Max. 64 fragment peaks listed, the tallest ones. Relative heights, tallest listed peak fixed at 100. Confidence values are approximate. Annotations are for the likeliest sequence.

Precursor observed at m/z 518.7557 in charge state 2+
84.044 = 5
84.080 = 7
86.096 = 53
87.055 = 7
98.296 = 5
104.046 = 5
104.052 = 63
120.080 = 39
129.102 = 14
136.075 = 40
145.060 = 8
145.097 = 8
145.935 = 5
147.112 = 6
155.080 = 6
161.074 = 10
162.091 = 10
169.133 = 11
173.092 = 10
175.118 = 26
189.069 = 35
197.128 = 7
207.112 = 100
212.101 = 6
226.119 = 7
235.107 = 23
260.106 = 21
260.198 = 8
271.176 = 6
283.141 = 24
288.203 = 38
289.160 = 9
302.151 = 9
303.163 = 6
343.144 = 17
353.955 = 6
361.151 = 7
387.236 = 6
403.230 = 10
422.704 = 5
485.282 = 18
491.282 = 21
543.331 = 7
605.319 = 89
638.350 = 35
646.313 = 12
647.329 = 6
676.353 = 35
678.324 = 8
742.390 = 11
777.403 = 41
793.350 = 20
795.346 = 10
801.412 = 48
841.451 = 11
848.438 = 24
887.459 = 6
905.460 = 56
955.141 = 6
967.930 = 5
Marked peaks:
175.118,y1
605.319,y4
303.163,y4++
676.353,y5
777.403,y6
848.438,y7
905.460,y8
189.069,b2
260.106,b3
361.151,b4
887.459,y8-H2O
343.144,b4-H2O
161.074,a2
145.097,internal-AT-CO
155.080,internal-AT-H2O
173.092,internal-AT
104.052,imm M
120.080,imm F
Peptide call: MGATAPFWR
Assignment confidence: secure
Modified residues: none
Formula: C48H69N13O11S
Error: +0.8 ppm
Matched intensity: 43%
Backbone bonds with an ion: 6 of 8
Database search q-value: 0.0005
Order not fixed by the main ion series: P6-W8

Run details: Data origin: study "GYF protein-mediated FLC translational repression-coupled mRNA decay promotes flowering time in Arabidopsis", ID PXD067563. Sample source (organism): Arabidopsis thaliana. Sample details: material: seedlings; time: 1 week old; genotype: wild type; treatment: GFP-Trap pull-down; extract: GFP-Trap immunoprecipitate, on-bead digest. Digestion was done with trypsin. Instrument used: Orbitrap Eclipse. Fragmentation used: HCD.